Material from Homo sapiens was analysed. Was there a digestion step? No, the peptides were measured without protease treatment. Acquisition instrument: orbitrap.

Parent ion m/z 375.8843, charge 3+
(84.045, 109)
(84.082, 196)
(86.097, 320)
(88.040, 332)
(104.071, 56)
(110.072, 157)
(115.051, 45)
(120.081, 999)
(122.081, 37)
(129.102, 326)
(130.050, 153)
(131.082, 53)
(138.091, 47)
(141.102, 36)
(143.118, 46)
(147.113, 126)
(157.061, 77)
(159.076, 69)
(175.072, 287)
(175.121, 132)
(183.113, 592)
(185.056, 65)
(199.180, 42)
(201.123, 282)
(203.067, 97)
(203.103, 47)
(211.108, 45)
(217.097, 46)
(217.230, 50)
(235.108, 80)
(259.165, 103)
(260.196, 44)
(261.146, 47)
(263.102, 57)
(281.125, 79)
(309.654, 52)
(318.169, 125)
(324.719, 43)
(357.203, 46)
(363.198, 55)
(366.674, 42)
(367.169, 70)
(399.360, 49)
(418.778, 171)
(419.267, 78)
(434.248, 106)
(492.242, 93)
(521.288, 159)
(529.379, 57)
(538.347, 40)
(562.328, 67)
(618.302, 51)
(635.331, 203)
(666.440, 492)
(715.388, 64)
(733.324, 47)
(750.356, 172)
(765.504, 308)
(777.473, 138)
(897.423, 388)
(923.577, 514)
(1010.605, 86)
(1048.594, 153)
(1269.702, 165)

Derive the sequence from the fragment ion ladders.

The neutral mass calculated from the precursor m/z 375.8843 and charge 3+ is 1124.631 Da.

Starting from water plus a proton (19.018), the y series reads from the C-terminus:
y1 147.113: +128.095 = K
y2 260.196: +113.083 = L/I
y4 529.379: +269.183 = a gap consistent with L/I + R
y5 666.440: +137.061 = H
y6 765.504: +99.064 = V
y8 923.577: +158.073 = a gap consistent with A + S, or G + T
y9 1010.605: +87.028 = S
From the final y ion to the whole peptide (MH+): 115.03 = D

Together the steps give DS[158.073 Da]VH[269.183 Da]LK, with each open stretch written as its mass. Read L as L or I.

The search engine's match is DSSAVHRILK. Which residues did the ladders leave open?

Gap 158.073 -> SA (158.069)
Gap 269.183 -> RI (269.185)
The whole peptide comes to 1124.630 Da, against 1124.631 measured.

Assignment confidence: 0.99
Ion assignments: {"147.113": "y1", "260.196": "y2", "529.379": "y4", "666.440": "y5", "765.504": "y6", "418.778": "y7 2+", "923.577": "y8", "1010.605": "y9", "203.067": "b2", "129.102": "y1-H2O", "185.056": "b2-H2O", "88.040": "a1", "175.072": "a2", "84.082": "immonium K-NH3", "86.097": "immonium L/I", "110.072": "immonium H"}
Probably co-isolated: EVFDNSMKR (3+), giving y1 175.121, y4 521.288, y5 635.331, y6 750.356, y7 897.423